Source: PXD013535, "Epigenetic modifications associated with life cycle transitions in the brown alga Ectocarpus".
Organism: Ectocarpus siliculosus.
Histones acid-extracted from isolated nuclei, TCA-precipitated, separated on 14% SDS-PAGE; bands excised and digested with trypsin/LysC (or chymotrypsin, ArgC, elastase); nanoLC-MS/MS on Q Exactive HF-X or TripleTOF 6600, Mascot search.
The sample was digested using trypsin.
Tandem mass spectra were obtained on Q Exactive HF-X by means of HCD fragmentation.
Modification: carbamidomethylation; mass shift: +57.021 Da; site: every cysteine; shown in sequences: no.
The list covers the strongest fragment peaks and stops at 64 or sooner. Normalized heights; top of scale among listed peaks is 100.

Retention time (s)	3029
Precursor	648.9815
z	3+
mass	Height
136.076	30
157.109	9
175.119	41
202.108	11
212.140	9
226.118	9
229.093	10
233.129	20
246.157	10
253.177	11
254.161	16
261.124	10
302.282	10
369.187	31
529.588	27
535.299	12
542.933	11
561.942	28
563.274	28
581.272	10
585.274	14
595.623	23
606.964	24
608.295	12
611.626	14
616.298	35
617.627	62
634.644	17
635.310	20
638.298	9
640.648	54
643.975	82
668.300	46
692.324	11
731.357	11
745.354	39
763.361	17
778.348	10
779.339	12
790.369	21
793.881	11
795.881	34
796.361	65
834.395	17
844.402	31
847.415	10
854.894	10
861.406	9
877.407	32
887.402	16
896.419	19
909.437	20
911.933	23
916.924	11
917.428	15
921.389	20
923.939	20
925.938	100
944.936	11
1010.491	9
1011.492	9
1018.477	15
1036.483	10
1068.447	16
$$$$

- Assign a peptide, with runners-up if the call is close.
  KDGIDYAATTIQSNYER 99%

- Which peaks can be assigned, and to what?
  175.119 y1
581.272 y4
668.300 y5
796.361 y6
909.437 y7
1010.491 y8
692.324 b6
763.361 b7
834.395 b8
1036.483 b10
157.109 y1-H2O
778.348 y6-H2O
779.339 y6-NH3
226.118 b2-H2O
745.354 b7-H2O
917.428 b9-H2O
1018.477 b10-H2O
731.357 b14-NH3++
877.407 b16-NH3++
136.076 Imm-Y
1011.492 y8 isotope

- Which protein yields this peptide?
  Manganese stabilising protein (PsbO, D8LG03), residues 175 to 191.

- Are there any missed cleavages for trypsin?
  Total missed: 1 (after K1).